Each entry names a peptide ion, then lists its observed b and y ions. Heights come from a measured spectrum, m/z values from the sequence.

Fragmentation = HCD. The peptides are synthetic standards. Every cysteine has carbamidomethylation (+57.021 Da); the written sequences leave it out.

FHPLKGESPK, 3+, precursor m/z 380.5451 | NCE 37
147.11 19 y1
244.17 58 y2
285.13 100 b2
312.19 1 b5(2+)
323.18 3 y6(2+)
331.20 36 y3
379.72 2 y7(2+)
382.19 6 b3
428.25 9 y8(2+)
460.24 4 y4
495.27 2 b4
496.78 1 y9(2+)
517.26 46 y5
645.36 44 y6
758.44 21 y7
855.49 3 y8

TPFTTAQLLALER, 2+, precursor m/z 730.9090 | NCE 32
175.12 18 y1
199.11 36 b2
304.16 8 y2
346.18 38 b3
417.25 12 y3
447.22 19 b4
488.28 31 y4
548.27 4 b5
601.37 34 y5
619.31 2 b6
631.86 1 y11(2+)
680.39 21 y12(2+)
714.45 39 y6
747.37 4 b7
842.51 56 y7
860.45 3 b8
913.55 73 y8
973.54 1 b9
1014.59 93 y9
1044.57 1 b10
1115.64 100 y10
1262.71 63 y11
1359.76 3 y12

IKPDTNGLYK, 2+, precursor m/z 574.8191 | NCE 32
147.11 6 y1
242.19 14 b2
310.18 4 y2
423.26 1 y3
454.23 21 y8(2+)
480.28 4 y4
518.28 12 y9(2+)
594.32 2 y5
695.37 13 y6
726.38 1 b7
810.40 6 y7
839.46 1 b8
907.45 100 y8
1002.53 1 b9
1035.55 1 y9

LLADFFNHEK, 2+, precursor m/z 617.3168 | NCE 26
147.11 5 y1
227.18 50 b2
276.16 5 y2
298.21 7 b3
411.20 5 y6(2+)
413.24 6 b4
468.71 5 y7(2+)
504.23 40 y8(2+)
527.26 8 y4
560.31 2 b5
560.77 28 y9(2+)
674.33 12 y5
707.38 1 b6
821.39 19 y6
936.42 30 y7
958.48 3 b8
1007.46 100 y8
1087.52 3 b9
1120.54 7 y9

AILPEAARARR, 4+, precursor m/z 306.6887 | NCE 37
175.12 100 y1
185.13 16 b2
201.63 1 y3(2+)
234.15 3 y6(3+)
277.16 2 y7(3+)
279.68 1 y4(2+)
309.51 9 y8(3+)
315.20 2 y5(2+)
331.22 1 y2
350.72 22 y6(2+)
402.26 5 y3
415.24 35 y7(2+)
463.77 18 y8(2+)
520.31 1 y9(2+)
524.31 7 b5
595.34 16 b6
666.38 11 b7

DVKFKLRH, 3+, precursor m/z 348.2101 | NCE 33
156.08 79 y1
156.59 1 y2(2+)
213.13 10 y3(2+)
215.10 8 b2
277.18 20 y4(2+)
312.18 30 y2
343.20 3 b3
350.72 57 y5(2+)
414.76 100 y6(2+)
425.26 75 y3
444.28 2 b7(2+)
464.30 9 y7(2+)
490.27 3 b4
553.36 61 y4
700.43 55 y5
828.52 1 y6